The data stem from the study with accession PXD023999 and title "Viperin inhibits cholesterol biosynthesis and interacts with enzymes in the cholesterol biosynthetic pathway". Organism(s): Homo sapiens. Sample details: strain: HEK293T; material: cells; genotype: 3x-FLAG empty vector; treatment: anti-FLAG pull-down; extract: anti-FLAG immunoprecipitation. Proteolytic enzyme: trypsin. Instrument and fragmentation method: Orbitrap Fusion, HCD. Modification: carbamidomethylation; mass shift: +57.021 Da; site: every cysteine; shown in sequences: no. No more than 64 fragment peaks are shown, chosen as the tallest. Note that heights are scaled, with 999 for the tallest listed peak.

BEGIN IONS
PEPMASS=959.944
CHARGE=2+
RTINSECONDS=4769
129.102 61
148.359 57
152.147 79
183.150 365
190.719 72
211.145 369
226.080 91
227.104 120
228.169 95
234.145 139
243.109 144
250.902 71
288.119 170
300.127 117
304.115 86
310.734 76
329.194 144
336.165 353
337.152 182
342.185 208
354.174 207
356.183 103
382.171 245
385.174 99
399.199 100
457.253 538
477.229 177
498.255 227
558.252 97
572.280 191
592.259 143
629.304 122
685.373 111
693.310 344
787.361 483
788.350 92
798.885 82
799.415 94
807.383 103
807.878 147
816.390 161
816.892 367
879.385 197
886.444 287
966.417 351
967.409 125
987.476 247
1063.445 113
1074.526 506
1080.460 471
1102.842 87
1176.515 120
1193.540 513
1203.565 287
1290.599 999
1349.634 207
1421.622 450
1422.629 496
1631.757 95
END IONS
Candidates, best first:
#1 TGEPLMSESTSNIDQGPR, probability 0.99
Elemental formula: C77H127N23O32S
Theoretical neutral mass: 1917.8738 Da
Share of listed intensity explained: 45%
Bonds covered: 13 of 17
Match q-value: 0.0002
Species: Homo sapiens
Neutral mass: 1917.873 Da
Peak assignments:
mz,ion
329.194,y3+
457.253,y4+
572.280,y5+
685.373,y6+
799.415,y7+
886.444,y8+
987.476,y9+
1074.526,y10+
1203.565,y11+
1290.599,y12+
1421.622,y13+
1631.757,y15+
816.390,y15++
288.119,b3+
385.174,b4+
498.255,b5+
629.304,b6+
807.383,y15-H2O++
807.878,y15-NH3++
304.115,internal SES
342.185,internal PLM
1422.629,y13+ isotope